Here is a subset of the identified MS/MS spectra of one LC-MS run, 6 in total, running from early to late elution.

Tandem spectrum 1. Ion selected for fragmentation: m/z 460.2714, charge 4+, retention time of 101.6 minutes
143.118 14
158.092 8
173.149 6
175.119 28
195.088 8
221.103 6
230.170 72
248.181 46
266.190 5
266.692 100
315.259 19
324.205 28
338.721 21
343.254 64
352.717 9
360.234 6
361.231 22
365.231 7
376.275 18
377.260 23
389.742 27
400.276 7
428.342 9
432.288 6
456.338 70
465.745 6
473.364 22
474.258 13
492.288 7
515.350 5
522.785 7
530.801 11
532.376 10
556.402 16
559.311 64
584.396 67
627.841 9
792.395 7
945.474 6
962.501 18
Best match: (tmt)-LLQHGINADDK(tmt)R [secure, 99%]
Cleavages seen: 9 of 11 | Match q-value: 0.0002 | Taxon: Homo sapiens | Residues whose order the peaks leave open: N7-D9
Peak annotations:
ion	m/z
y1	175.119
y2	532.376
y2^2+	266.692
y3^2+	324.205
y6^2+	474.258
y7^2+	530.801
y8^2+	559.311
y9^2+	627.841
b1	343.254
b2	456.338
b3	584.396
b4^2+	361.231
b5^2+	389.742
y1-17	158.092
y2-17	515.350
y6-17^2+	465.745
b4-17^2+	352.717
a1	315.259
a2	428.342
a3	556.402
int HG	195.088
whole tag	230.170

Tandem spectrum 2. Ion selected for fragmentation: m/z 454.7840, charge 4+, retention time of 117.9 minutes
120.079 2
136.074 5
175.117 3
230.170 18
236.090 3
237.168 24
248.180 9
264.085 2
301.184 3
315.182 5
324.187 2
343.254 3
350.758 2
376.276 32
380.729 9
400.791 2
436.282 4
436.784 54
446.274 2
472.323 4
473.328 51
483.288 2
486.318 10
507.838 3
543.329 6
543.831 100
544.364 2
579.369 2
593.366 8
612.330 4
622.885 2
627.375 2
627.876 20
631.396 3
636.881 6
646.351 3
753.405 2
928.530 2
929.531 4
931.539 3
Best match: (tmt)-IK(tmt)GDVDVSAPK(tmt) [secure, 99%]
Cleavages seen: 9 of 10 | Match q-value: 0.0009 | Taxon: Homo sapiens | Residues whose order the peaks leave open: G3-D4
Peak annotations:
ion	m/z
y1	376.276
y2	473.328
y2^2+	237.168
y3	544.364
y4	631.396
b1	343.254
b2^2+	350.758
b4^2+	436.784
b5^2+	486.318
b6^2+	543.831
b7^2+	593.366
b8^2+	636.881
b8-18^2+	627.876
whole tag	230.170

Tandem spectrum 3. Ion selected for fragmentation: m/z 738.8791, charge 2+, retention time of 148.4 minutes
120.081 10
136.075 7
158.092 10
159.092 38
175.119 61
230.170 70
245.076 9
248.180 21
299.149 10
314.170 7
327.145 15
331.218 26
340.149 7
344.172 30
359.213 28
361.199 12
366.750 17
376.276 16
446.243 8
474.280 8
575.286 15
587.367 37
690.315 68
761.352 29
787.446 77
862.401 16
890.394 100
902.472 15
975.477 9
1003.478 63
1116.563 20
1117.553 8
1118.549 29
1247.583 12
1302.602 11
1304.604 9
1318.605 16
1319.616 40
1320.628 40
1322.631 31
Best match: (tmt)-ESEDAELLWR [secure, 99%]
Cleavages seen: 9 of 9 | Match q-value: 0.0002 | Taxon: Homo sapiens | Residues whose order the peaks leave open: none
Peak annotations:
ion	m/z
y1	175.119
y2	361.199
y3	474.280
y4	587.367
y6	787.446
y7	902.472
y9	1118.549
b1	359.213
b2	446.243
b3	575.286
b4	690.315
b5	761.352
b6	890.394
b7	1003.478
b8	1116.563
y1-17	158.092
y2-17	344.172
a1	331.218
a6	862.401
a7	975.477
int ED	245.076
int AEL	314.170
imm. W	159.092
whole tag	230.170

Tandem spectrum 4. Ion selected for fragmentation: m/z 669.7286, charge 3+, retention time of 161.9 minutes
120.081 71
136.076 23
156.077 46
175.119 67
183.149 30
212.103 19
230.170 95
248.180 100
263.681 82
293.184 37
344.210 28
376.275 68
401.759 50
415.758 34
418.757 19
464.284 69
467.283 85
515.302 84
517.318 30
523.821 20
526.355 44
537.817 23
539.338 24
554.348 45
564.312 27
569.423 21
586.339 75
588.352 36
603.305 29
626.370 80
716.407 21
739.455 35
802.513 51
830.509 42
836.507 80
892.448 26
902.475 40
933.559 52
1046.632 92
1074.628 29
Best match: (tmt)-RFSPIPFPPLSYK(tmt) [probable, 90%]
Cleavages seen: 8 of 12 | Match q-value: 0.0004 | Taxon: Homo sapiens | Residues whose order the peaks leave open: R1-I5
Peak annotations:
ion	m/z
y1	376.275
y2	539.338
y3	626.370
y4	739.455
y5	836.507
y5^2+	418.757
y6	933.559
y6^2+	467.283
b5	830.509
b5^2+	415.758
b6^2+	464.284
b7	1074.628
b7^2+	537.817
b8^2+	586.339
a5	802.513
a7	1046.632
imm. F	120.081
imm. Y	136.076
whole tag	230.170

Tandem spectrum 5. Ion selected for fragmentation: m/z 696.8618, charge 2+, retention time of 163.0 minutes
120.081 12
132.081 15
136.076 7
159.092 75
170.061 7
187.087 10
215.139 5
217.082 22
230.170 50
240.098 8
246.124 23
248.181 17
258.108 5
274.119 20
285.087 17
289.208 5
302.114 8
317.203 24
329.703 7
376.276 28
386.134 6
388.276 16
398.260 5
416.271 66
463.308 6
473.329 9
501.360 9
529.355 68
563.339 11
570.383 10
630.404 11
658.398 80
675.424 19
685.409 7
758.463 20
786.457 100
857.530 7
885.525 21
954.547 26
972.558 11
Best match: (tmt)-SVIEQVSWDT [secure, 99%]
Cleavages seen: 7 of 9 | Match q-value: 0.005 | Taxon: Homo sapiens | Residues whose order the peaks leave open: W8-T10
Peak annotations:
ion	m/z
b1	317.203
b2	416.271
b3	529.355
b4	658.398
b5	786.457
b6	885.525
b7	972.558
y2-18	217.082
b2-18	398.260
b7-18	954.547
a1	289.208
a2	388.276
a3	501.360
a4	630.404
a5	758.463
a6	857.530
int EQ-18	240.098
int SW-28	246.124
int EQ	258.108
int SW	274.119
int WD	302.114
imm. W	159.092
whole tag	230.170

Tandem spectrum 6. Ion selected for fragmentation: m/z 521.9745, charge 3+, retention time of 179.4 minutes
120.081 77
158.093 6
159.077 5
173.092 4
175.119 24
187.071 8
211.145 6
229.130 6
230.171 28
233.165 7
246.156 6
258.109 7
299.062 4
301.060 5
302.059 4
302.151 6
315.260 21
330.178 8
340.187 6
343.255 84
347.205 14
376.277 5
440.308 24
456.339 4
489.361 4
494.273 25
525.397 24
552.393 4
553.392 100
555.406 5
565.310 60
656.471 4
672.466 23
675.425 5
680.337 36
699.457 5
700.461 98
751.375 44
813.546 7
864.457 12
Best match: (tmt)-LPIFIADAFTAR [secure, 99%]
Cleavages seen: 11 of 11 | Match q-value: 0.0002 | Taxon: Homo sapiens | Residues whose order the peaks leave open: none
Peak annotations:
ion	m/z
y1	175.119
y2	246.156
y3	347.205
y4	494.273
y5	565.310
y6	680.337
y7	751.375
y8	864.457
b1	343.255
b2	440.308
b3	553.392
b4	700.461
b5	813.546
y1-17	158.093
y2-17	229.130
y3-17	330.178
a1	315.260
a3	525.397
a4	672.466
int AD-28	159.077
int TA	173.092
int AD	187.071
int PI	211.145
int ADA	258.109
imm. F	120.081
whole tag	230.171

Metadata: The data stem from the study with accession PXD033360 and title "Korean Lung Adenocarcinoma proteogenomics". The biological material was derived from Homo sapiens. Proteogenomic study of lung adenocarcinoma in never-smokers lacking EGFR and ALK alterations, integrating genome, transcriptome and TMT-based proteome and phosphoproteome of tumors and adjacent normal tissue. Tumors were classified into proliferation, immune, angiogenesis and metabolism subgroups with distinct outcomes. Each run is one high-pH fraction of a TMT 10-plex set mixing several patients' samples. The sample: material: lung tissue; clinical group: never-smoker lung adenocarcinoma without EGFR or ALK alteration; extract: tryptic peptides, high-pH reversed-phase fraction, global proteome; fraction: 9. The protease used was trypsin. How were the spectra acquired? On Q Exactive, using HCD.